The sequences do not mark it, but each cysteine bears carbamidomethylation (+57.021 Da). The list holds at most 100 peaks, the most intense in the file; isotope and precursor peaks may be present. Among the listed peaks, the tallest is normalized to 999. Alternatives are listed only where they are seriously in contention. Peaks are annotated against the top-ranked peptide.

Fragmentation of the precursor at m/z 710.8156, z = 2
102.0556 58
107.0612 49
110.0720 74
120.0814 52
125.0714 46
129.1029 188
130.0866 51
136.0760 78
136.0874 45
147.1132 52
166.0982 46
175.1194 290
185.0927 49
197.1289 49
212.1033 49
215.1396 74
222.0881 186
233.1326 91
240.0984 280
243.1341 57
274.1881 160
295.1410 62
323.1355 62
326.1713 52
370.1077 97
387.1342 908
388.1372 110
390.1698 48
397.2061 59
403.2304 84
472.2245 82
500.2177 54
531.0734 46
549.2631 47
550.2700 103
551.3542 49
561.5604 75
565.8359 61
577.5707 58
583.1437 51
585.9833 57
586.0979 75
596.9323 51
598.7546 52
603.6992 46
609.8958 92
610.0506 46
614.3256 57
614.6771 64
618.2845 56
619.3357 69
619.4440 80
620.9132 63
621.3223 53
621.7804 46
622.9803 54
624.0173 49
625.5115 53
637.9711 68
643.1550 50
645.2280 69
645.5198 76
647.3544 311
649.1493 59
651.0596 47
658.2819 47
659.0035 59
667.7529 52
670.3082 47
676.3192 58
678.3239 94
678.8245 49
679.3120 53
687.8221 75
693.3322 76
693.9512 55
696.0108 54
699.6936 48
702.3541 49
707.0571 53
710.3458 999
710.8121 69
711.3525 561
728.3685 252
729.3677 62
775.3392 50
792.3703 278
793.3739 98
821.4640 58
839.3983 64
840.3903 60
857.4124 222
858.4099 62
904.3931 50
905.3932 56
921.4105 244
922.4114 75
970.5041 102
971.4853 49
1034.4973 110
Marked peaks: 102.0556 imm(E); 175.1194 y1; 212.1033 a2; 222.0881 b2-H2O; 240.0984 b2; 274.1881 y2; 323.1355 b3-CH4SO; 370.1077 b3-NH3; 387.1342 b3; 388.1372 b3 isotope; 390.1698 int. M[Oxidation]LE; 403.2304 y3; 472.2245 a4; 500.2177 b4; 550.2700 y4; 614.3256 y5-CH4SO; 678.3239 y5; 710.8121 prec++; 728.3685 y6-CH4SO; 729.3677 y6-CH4SO isotope; 775.3392 y6-NH3; 792.3703 y6; 793.3739 y6 isotope; 857.4124 y7-CH4SO; 858.4099 y7-CH4SO isotope; 904.3931 y7-NH3; 905.3932 y7-NH3 isotope; 921.4105 y7; 922.4114 y7 isotope; 970.5041 y8-CH4SO; 1034.4973 y8
Rank 1: [Gln->pyro-Glu]-QQM[Oxidation]LENQM[Oxidation]EVR (0.99)
PTMs: cyclisation to pyroglutamate on the N-terminus, oxidation on M3 and oxidation on M8; Chemical formula: C56H93N17O22S2; Theoretical neutral mass: 1419.6123 Da; Mass error: +3.1 ppm; Intensity explained: 43%; Backbone bonds with an ion: 9 of 10; Measured neutral mass: 1419.617 Da; Order not shown by the fragments: Q1-Q2

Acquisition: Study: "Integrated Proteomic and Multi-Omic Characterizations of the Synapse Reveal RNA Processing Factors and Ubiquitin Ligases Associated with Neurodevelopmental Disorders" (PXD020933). The study covers Homo sapiens and Mus musculus. Experimental condition: material: cortex; genotype: wild type; treatment: immunoprecipitation with anti-CUL3; time: adult; extract: immunoprecipitate. Proteolysis: trypsin. Instrument: Q Exactive; fragmentation: HCD.